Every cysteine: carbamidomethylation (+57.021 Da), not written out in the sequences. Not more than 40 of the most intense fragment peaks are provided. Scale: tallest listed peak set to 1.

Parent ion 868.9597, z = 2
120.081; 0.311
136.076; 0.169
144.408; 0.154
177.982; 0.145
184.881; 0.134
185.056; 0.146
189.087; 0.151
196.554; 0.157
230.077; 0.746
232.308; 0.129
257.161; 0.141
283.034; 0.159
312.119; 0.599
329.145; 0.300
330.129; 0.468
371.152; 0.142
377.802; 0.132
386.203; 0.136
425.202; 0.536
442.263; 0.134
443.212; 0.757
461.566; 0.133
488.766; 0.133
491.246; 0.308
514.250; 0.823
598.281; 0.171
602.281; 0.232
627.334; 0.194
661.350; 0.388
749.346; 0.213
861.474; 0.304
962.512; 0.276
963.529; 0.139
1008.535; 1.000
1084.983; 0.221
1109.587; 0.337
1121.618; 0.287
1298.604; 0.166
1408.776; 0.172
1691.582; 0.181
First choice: DNVSSLLPVFEEFLK (fairly high)
Modifications: none
Calculated monoisotopic mass: 1735.9033 Da
Precursor mass error: +0.9 ppm
Matched intensity: 35%
Source protein: GCN1 activator of EIF2AK4 (GCN1, A0A671VTA2)
Protein's organism: Sparus aurata
Measured neutral mass: 1735.905 Da
Peak labels: imm. F (120.081); b2 (230.077); b3-NH3 (312.119); b3 (329.145); b6-H2O (598.281); PVFEE internal (602.281); PVFEEF internal (749.346); y8 (1008.535); y9 (1121.618); y12 (1408.776)

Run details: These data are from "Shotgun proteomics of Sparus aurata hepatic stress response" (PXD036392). Biological source: Sparus aurata. Digestion enzyme: trypsin. Which instrument? Q Exactive.